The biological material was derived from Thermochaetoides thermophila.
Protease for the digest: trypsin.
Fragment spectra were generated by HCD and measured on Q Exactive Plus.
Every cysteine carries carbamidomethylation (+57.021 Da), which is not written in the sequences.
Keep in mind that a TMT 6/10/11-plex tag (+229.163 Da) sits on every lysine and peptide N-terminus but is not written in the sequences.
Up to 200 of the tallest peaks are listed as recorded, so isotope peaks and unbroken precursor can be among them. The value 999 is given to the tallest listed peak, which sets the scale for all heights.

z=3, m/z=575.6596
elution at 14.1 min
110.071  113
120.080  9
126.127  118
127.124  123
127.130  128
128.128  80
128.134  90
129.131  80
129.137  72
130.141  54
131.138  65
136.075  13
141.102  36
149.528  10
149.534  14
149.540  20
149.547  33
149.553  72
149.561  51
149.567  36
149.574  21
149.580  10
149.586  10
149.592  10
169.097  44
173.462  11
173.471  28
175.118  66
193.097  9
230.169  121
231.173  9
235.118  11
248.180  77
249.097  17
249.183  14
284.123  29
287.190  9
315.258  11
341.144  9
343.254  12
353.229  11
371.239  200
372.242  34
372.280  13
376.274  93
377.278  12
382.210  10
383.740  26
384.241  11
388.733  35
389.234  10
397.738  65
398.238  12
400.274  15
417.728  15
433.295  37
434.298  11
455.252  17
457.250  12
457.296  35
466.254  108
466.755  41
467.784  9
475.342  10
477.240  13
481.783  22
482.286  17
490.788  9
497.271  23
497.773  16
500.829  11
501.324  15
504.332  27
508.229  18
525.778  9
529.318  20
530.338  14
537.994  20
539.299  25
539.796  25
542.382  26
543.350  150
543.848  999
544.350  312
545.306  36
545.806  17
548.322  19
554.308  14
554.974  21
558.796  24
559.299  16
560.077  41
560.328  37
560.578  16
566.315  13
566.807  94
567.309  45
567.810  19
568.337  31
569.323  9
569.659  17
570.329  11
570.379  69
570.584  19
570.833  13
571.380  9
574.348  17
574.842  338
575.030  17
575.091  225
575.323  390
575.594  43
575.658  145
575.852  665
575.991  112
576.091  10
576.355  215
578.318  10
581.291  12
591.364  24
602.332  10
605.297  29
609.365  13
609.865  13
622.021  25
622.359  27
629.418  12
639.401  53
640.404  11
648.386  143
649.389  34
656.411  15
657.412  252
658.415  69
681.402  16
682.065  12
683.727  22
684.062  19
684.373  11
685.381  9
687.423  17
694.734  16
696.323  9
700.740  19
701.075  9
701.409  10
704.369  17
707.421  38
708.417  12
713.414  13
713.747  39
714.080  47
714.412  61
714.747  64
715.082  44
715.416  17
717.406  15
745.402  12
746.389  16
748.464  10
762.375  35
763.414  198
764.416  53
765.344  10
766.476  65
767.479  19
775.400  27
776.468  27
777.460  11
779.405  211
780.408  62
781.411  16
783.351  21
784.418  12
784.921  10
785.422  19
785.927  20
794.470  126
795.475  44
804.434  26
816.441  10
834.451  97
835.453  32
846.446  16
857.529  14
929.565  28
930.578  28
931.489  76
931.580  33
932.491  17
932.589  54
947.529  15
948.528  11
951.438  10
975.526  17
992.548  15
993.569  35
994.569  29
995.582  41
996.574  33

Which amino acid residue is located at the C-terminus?
Lysine, i.e. K.

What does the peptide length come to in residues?
Residues: 12.

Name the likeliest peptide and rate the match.
LNISHPAN(+0.98)GSQK [high, 99%]

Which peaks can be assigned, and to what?
* 376.274 = y1 +K
* 504.332 = y2 +Q
* 591.364 = y3 +S
* 648.386 = y4 +G
* 763.414 = y5 +N(+0.98)
* 382.210 = y5++
* 834.451 = y6 +A
* 417.728 = y6++
* 466.254 = y7++ +P
* 343.254 = b1 +L
* 457.296 = b2 +N
* 570.379 = b3 +I
* 657.412 = b4 +S
* 794.470 = b5 +H
* 397.738 = b5++
* 481.783 = b7++ +PA
* 539.299 = b8++ +N(+0.98)
* 745.402 = y5-H2O
* 746.389 = y5-NH3
* 816.441 = y6-H2O
* 457.250 = y7-H2O++
* 525.778 = y8-H2O++
* 639.401 = b4-H2O
* 388.733 = b5-H2O++
* 558.796 = b9-H2O++
* 315.258 = a1
* 542.382 = a3
* 629.418 = a4
* 766.476 = a5
* 569.659 = precursor-H2O+++
* 575.658 = precursor+++
* 284.123 = internal-PAN(+0.98)
* 341.144 = internal-PAN(+0.98)G
* 110.071 = imm H
* 230.169 = cleaved tag
* 126.127 = reporter ion
* 127.124 = reporter ion
* 127.130 = reporter ion
* 128.128 = reporter ion
* 128.134 = reporter ion
* 129.131 = reporter ion
* 129.137 = reporter ion
* 130.141 = reporter ion
* 131.138 = reporter ion
* 231.173 = cleaved tag isotope
* 377.278 = y1 isotope
* 389.234 = b5-H2O++ isotope
* 398.238 = b5++ isotope
* 466.755 = y7++ isotope
* 482.286 = b7++ isotope
* 539.796 = b8++ isotope
* 559.299 = b9-H2O++ isotope
* 571.380 = b3 isotope
* 575.991 = precursor+++ isotope
* 640.404 = b4-H2O isotope
* 649.389 = y4 isotope
* 658.415 = b4 isotope
* 764.416 = y5 isotope
* 767.479 = a5 isotope
* 795.475 = b5 isotope
* 835.453 = y6 isotope

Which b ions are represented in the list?
b1, b2, b3, b4, b5, b7 and b8.

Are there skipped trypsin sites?
Missed cleavages: none.

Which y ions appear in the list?
y1, y2, y3, y4, y5, y6 and y7.